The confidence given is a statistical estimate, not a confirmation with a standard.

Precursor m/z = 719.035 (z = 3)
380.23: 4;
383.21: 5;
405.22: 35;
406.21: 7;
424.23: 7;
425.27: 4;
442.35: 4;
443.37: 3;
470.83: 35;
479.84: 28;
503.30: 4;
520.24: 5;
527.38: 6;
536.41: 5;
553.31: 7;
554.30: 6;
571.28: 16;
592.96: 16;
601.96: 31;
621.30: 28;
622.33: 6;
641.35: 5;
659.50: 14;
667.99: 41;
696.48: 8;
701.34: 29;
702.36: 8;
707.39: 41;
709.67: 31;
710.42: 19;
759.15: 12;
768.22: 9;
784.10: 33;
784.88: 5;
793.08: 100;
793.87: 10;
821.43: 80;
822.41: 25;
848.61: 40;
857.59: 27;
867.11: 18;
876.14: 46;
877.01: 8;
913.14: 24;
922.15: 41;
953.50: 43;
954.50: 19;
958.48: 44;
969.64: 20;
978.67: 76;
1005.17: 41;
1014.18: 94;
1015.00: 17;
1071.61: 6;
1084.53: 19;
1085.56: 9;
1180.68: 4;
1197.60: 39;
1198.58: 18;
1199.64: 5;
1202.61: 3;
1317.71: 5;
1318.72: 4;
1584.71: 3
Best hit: KALEEPAVDMLHTVTDMVR [firm, 99%]
PTMs: none | Theoretical neutral mass: 2154.0813 Da | Bond coverage: 13 of 18 | Protein: Interferon-induced GTP-binding protein Mx1 (MX1, P20591) | Position in protein: 463-481 | Neutral mass: 2154.083 Da
Identified fragments: y3 = 405.22, y3 isotope = 406.21, b4-H2O = 424.23, b4 = 442.35, y8^2+ = 479.84, y4-NH3 = 503.30, y4 = 520.24, y9-H2O^2+ = 527.38, y9^2+ = 536.41, b5-H2O = 553.31, b5 = 571.28, y10-H2O^2+ = 592.96, y10^2+ = 601.96, y5 = 621.30, y5 isotope = 622.33, y11^2+ = 659.50, b12^2+ = 667.99, b14-H2O^2+ = 759.15, b14^2+ = 768.22, y14^2+ = 793.08, y7 = 821.43, y7 isotope = 822.41, y15-H2O^2+ = 848.61, y15^2+ = 857.59, b16-H2O^2+ = 867.11, b16^2+ = 876.14, y16-H2O^2+ = 913.14, y16^2+ = 922.15, b9 = 953.50, b9 isotope = 954.50, y8 = 958.48, y17-H2O^2+ = 969.64, y17^2+ = 978.67, y18-H2O^2+ = 1005.17, y18^2+ = 1014.18, y9 = 1071.61, b10 = 1084.53, b10 isotope = 1085.56, b11-NH3 = 1180.68, b11 = 1197.60, b11 isotope = 1198.58, y10 = 1202.61, y11 = 1317.71, y11 isotope = 1318.72, y14 = 1584.71

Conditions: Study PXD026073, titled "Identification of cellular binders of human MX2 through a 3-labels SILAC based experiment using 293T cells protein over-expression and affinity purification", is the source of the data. This one is from Homo sapiens. The sample: strain: 293T; material: cell lysate; extract: streptavidin affinity purification. Proteolysis: trypsin. The instrument was LTQ Orbitrap Velos. MS2 resolution: low (0.5 m/z tolerance).